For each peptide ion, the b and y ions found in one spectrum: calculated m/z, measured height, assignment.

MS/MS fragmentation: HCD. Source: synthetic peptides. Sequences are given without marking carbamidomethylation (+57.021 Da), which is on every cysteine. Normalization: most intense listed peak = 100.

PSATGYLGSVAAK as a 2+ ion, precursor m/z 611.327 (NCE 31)
147.113|78 "y1"
185.092|100 "b2"
218.150|56 "y2"
256.129|70 "b3"
289.187|39 "y3"
323.200|5 "y7(2+)"
357.177|27 "b4"
388.255|33 "y4"
475.287|7 "y5"
483.766|7 "y10(2+)"
532.309|93 "y6"
645.393|30 "y7"
690.346|12 "b7"
808.456|25 "y8"
834.399|18 "b9"
865.478|94 "y9"
933.468|13 "b10"
966.525|59 "y10"
1037.563|67 "y11"
1124.595|88 "y12"

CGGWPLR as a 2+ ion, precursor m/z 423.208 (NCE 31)
175.119|37 "y1"
218.059|22 "b2"
275.081|42 "b3"
286.171|1 "y4(2+)"
288.203|11 "y2"
385.256|100 "y3"
461.160|5 "b4"
558.213|1 "b5"
571.335|20 "y4"
628.357|35 "y5"
685.378|42 "y6"

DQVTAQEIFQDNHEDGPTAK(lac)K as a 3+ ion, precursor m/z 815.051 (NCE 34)
147.113|6 "y1"
244.093|100 "b2"
343.161|13 "b3"
347.229|21 "y2"
418.266|7 "y3"
444.209|5 "b4"
515.246|1 "b5"
519.314|1 "y4"
527.762|1 "y9(2+)"
584.783|2 "y10(2+)"
616.366|5 "y5"
642.297|2 "y11(2+)"
643.305|1 "b6"
673.388|25 "y6"
706.326|2 "y12(2+)"
772.347|1 "b7"
779.860|12 "y13(2+)"
788.415|8 "y7"
828.368|1 "b14(2+)"
836.402|8 "y14(2+)"
900.924|7 "y15(2+)"
917.457|8 "y8"
964.953|4 "y16(2+)"
1000.471|6 "y17(2+)"
1013.443|1 "b18(2+)"
1050.995|11 "y18(2+)"
1054.516|8 "y9"
1100.529|4 "y19(2+)"
1168.559|8 "y10"
1283.586|12 "y11"
1411.645|6 "y12"
1558.713|13 "y13"
1655.730|2 "b14"
1671.797|4 "y14"
1800.840|1 "y15"

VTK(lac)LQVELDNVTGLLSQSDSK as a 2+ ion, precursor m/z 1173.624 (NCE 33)
147.113|5 "y1"
201.123|4 "b2"
234.145|25 "y2"
349.172|11 "y3"
401.239|53 "b3"
436.204|35 "y4"
514.324|28 "b4"
564.262|21 "y5"
642.382|29 "b5"
651.294|100 "y6"
656.361|1 "b11(2+)"
741.451|16 "b6"
764.378|61 "y7"
870.493|9 "b7"
877.463|16 "y8"
934.484|62 "y9"
983.577|3 "b8"
1035.532|82 "y10"
1098.604|3 "b9"
1134.600|20 "y11"
1212.647|4 "b10"
1248.643|35 "y12"
1311.715|6 "b11"
1363.670|45 "y13"
1476.754|36 "y14"
1605.797|49 "y15"
1704.865|25 "y16"
1832.924|9 "y17"
1946.008|7 "y18"

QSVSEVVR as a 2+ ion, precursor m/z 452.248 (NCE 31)
175.119|63 "y1"
216.098|10 "b2"
251.653|1 "y4(2+)"
274.187|16 "y2"
295.169|4 "y5(2+)"
315.166|9 "b3"
344.703|1 "y6(2+)"
373.256|32 "y3"
388.219|6 "y7(2+)"
402.198|1 "b4"
502.298|27 "y4"
589.330|100 "y5"
688.399|38 "y6"
729.378|3 "b7"
775.431|14 "y7"

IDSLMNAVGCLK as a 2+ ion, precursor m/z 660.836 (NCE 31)
147.113|67 "y1"
229.118|100 "b2"
260.197|28 "y2"
316.150|90 "b3"
420.228|23 "y3"
429.234|24 "b4"
446.723|2 "y8(2+)"
477.249|69 "y4"
503.265|7 "y9(2+)"
560.275|2 "b5"
576.317|96 "y5"
647.354|56 "y6"
674.318|3 "b6"
745.355|10 "b7"
761.397|69 "y7"
892.438|68 "y8"
1092.554|25 "y10"
1207.581|34 "y11"

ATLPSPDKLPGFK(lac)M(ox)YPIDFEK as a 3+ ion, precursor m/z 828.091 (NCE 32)
147.113|69 "y1"
173.092|59 "b2"
326.171|27 "y5(2+)"
374.697|5 "y6(2+)"
423.224|35 "y3"
456.229|65 "y7(2+)"
470.261|3 "b5"
538.251|21 "y4"
539.301|4 "b11(2+)"
629.805|11 "y9(2+)"
651.335|32 "y5"
682.341|11 "b7"
703.339|4 "y10(2+)"
731.850|4 "y11(2+)"
748.388|100 "y6"
780.376|41 "y12(2+)"
786.411|7 "b14(2+)"
836.918|8 "y13(2+)"
900.966|6 "y14(2+)"
911.451|33 "y7"
958.479|11 "y15(2+)"
973.011|3 "b17(2+)"
1007.006|31 "y16(2+)"
1050.521|36 "y17(2+)"
1058.486|37 "y8"
1099.048|14 "y18(2+)"
1168.580|4 "b20(2+)"
1224.662|8 "b12"
1258.602|9 "y9"
1559.745|41 "y12"
1672.829|5 "y13"

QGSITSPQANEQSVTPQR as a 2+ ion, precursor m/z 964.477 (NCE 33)
175.119|15 "y1"
186.087|11 "b2"
273.119|14 "b3"
303.178|3 "y2"
386.203|4 "b4"
400.230|35 "y3"
501.278|27 "y4"
600.346|4 "y5"
677.839|12 "y12(2+)"
687.378|13 "y6"
815.437|13 "y7"
900.448|81 "y17(2+)"
944.480|7 "y8"
1058.522|21 "y9"
1129.560|22 "y10"
1257.618|7 "y11"
1354.671|100 "y12"
1441.703|37 "y13"
1542.751|29 "y14"
1655.835|4 "y15"

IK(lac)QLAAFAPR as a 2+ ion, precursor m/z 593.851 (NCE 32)
175.119|54 "y1"
272.172|26 "y2"
314.207|64 "b2"
343.209|11 "y3"
442.266|34 "b3"
490.277|23 "y4"
537.309|19 "y9(2+)"
555.350|13 "b4"
561.314|34 "y5"
632.352|49 "y6"
745.436|60 "y7"
873.494|100 "y8"
915.530|1 "b8"
1073.610|5 "y9"

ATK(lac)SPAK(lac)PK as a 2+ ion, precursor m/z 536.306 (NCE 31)
147.113|18 "y1"
173.092|19 "b2"
244.166|44 "y2"
306.689|6 "y5(2+)"
373.208|31 "b3"
444.282|13 "y3"
450.263|14 "y7(2+)"
460.240|10 "b4"
500.787|12 "y8(2+)"
515.319|11 "y4"
557.293|3 "b5"
612.372|85 "y5"
699.404|100 "y6"
899.520|14 "y7"
1000.567|1 "y8"